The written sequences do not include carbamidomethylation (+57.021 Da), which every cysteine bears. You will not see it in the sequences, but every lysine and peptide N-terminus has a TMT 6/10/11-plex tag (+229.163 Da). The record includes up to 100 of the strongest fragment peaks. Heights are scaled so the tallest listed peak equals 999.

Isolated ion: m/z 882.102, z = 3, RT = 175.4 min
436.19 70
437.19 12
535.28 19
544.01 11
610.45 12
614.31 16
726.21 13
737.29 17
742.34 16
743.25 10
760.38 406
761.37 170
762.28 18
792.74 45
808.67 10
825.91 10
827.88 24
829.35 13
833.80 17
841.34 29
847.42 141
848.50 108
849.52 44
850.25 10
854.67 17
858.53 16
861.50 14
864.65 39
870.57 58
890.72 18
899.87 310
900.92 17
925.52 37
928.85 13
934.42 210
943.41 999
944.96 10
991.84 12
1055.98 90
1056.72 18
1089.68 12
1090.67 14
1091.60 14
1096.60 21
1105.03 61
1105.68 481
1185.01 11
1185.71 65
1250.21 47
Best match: AGGTESIVAAMTQHLTSPQVCEQ (90%)
Chemical formula: C107[13C]4H183N30[15N]O39S2 | Share of listed intensity explained: 65% | Backbone bonds with an ion: 4 of 22 | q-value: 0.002 | From protein: Armadillo repeat-containing protein 6 (ARMC6, Q6NXE6) | Species: Homo sapiens | Measured neutral mass: 2643.284 Da | Order not fixed by the main ion series: A1-H14, L15-T16, P18-V20, C21-Q23
Interpreted peaks:
943.41	b17++
760.38	y6
899.87	b16++
934.42	b17-H2O++ or b17-NH3++
761.37	y6 13C
847.42	y7
1055.98	b19++ or y19-H2O++
436.19	y3
1105.03	b20++
792.74	b14++
437.19	y3 13C

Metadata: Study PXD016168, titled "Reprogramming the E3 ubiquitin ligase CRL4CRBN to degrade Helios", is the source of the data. Material from Homo sapiens was analysed. Conditions of this sample: run type: fraction series; strain: Jurkat; material: cells; health: T-cell acute lymphoblastic leukemia cell line; time: 4 hours; tmt channels: vehicle (DMSO) x3, ALV1 1 µM, ALV2 1 µM; fraction: 11. Digested with trypsin. Instrument = Orbitrap Fusion Lumos; fragmentation = CID. Expect fragment mass errors of up to 0.5 m/z.